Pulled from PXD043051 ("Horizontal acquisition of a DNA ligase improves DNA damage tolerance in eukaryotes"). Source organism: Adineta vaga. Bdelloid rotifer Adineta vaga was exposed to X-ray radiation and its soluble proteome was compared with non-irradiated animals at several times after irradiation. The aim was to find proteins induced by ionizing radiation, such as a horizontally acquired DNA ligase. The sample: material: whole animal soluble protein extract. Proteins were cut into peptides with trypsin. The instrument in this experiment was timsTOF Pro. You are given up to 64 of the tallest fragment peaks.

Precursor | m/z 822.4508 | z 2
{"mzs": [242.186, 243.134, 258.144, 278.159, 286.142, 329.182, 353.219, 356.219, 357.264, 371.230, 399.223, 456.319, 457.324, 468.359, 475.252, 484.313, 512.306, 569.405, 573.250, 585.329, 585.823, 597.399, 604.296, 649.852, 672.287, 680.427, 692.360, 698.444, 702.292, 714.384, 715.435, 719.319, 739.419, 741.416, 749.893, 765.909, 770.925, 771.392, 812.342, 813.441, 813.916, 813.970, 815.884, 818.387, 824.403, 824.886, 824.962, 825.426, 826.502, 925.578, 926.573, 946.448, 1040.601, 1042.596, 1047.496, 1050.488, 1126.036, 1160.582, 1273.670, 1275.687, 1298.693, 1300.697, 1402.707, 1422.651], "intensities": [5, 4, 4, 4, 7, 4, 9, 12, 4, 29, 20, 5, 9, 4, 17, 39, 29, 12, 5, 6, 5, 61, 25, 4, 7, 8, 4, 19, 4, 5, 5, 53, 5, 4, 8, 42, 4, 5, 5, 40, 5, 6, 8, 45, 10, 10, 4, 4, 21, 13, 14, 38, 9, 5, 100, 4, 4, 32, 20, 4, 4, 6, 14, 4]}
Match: IKELLTQVDEEQAK - 99%
Mods: none
Elemental formula: C71H122N18O26
Cleavages seen: 11 of 13
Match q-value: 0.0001
Measured neutral mass: 1642.887 Da
Residues the ladder does not order: Q12-K14
Annotated peaks:
475.252,y4
604.296,y5
719.319,y6
818.387,y7
946.448,y8
1047.496,y9
1160.582,y10
1273.670,y11
1402.707,y12
765.909,y13^2+
242.186,b2
371.230,b3
484.313,b4
597.399,b5
698.444,b6
826.502,b7
925.578,b8
1040.601,b9
585.329,b10^2+
1298.693,b11
649.852,b11^2+
329.182,y3-17
702.292,y6-17
353.219,b3-18
680.427,b6-18
456.319,a4
569.405,a5
813.441,prec-18^2+
243.134,int. EL
258.144,int. KE
356.219,int. ELL
926.573,b8 iso1